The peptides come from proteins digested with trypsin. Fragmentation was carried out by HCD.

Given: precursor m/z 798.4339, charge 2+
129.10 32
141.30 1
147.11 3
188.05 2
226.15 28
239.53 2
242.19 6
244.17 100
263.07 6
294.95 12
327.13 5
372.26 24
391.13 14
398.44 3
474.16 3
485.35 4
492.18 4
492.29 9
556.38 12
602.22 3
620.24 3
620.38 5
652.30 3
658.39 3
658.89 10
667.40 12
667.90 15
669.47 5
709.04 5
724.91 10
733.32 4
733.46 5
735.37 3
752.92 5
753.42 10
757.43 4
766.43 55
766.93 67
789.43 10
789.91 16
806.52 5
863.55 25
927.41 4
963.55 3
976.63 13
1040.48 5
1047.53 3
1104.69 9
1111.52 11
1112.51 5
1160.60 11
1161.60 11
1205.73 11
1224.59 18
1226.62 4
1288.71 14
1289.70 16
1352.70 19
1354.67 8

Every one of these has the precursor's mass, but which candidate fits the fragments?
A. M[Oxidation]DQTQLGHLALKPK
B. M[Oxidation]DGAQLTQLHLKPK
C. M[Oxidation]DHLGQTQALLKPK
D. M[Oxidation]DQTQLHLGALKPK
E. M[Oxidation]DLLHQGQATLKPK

M[Oxidation]DQTQLGHLALKPK, labeled A. Count the b and y ions that match: 23 for A, 14 for B, 12 for C, 20 for D and 10 for E.

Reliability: 0.99
Peak identities:
129.10  y1-H2O
147.11  y1
226.15  y2-H2O
242.19  int. LK
244.17  y2
263.07  b2
327.13  b3-CH4SO
372.26  y3
391.13  b3
474.16  b4-H2O
485.35  y4
492.18  b4
556.38  y5
602.22  b5-H2O
620.24  b5
658.39  y12-H2O²⁺
658.89  y12-NH3²⁺
667.40  y12²⁺
667.90  y12²⁺ M+1
669.47  y6
724.91  y13²⁺
733.32  b6
766.43  p-CH4SO²⁺
766.93  p-CH4SO²⁺ M+1
789.43  p-H2O²⁺
789.91  p-NH3²⁺
806.52  y7
863.55  y8
927.41  b8
976.63  y9
1040.48  b9
1104.69  y10
1111.52  b10
1160.60  b11-CH4SO
1161.60  b11-CH4SO M+1
1205.73  y11
1224.59  b11
1288.71  b12-CH4SO
1289.70  b12-CH4SO M+1
1352.70  b12